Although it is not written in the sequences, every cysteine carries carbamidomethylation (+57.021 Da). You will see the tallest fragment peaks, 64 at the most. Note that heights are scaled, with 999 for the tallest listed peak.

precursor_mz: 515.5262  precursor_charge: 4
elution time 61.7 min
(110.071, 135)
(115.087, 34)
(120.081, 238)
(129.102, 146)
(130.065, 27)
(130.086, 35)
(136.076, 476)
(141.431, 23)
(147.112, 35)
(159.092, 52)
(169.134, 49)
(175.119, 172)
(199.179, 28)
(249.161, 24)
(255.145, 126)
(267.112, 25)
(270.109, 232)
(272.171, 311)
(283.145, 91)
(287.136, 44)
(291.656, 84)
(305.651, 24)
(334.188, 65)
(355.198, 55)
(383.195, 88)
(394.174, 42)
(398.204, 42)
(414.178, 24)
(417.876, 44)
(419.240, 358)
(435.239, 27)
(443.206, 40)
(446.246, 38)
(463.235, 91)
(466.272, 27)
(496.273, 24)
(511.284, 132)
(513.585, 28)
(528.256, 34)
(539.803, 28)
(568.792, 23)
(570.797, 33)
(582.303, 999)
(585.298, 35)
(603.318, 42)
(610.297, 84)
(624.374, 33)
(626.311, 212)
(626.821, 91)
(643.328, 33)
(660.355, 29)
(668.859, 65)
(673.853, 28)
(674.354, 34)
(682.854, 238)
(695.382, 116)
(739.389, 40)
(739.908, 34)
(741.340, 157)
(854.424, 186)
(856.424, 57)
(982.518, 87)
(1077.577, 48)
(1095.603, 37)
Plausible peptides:
1) PVHEFMLKPGDLLYFPR (confidence 99%)
PTMs: none
Calculated mass: 2058.0761 Da
Explained intensity: 78%
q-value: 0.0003
Protein: Ribosomal oxygenase 2 (RIOX2, Q8IUF8)
Residues: 220-236
Protein's organism: Homo sapiens
Observed mass: 2058.076 Da
Peaks accounted for: 110.07 -> imm H, 120.08 -> imm F, 136.08 -> imm Y, 169.13 -> a2, 175.12 -> y1, 255.15 -> y2-NH3, 270.11 -> internal-PGD, 272.17 -> y2, 283.15 -> y4-NH3++, 291.66 -> y4++, 305.65 -> b5++, 334.19 -> b3, 383.20 -> internal-PGDL, 398.20 -> internal-KPGD, 414.18 -> internal-HEF, 417.88 -> b11+++, 419.24 -> y3, 463.24 -> b4, 496.27 -> internal-PGDLL, 568.79 -> b10++, 582.30 -> y4, 610.30 -> b5, 626.31 -> b11++, 673.85 -> b12-H2O++, 674.35 -> b12-NH3++, 682.85 -> b12++, 695.38 -> y5, 739.39 -> b13++, 741.34 -> b6, 854.42 -> b7, 982.52 -> b8, 1077.58 -> y9

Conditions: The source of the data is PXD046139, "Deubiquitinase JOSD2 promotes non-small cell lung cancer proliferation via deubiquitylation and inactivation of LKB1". Sample source (organism): Homo sapiens. The sample: material: cell lysate affinity pull-down. For digestion, trypsin was used. Recorded with HCD fragmentation (instrument: Q Exactive Plus).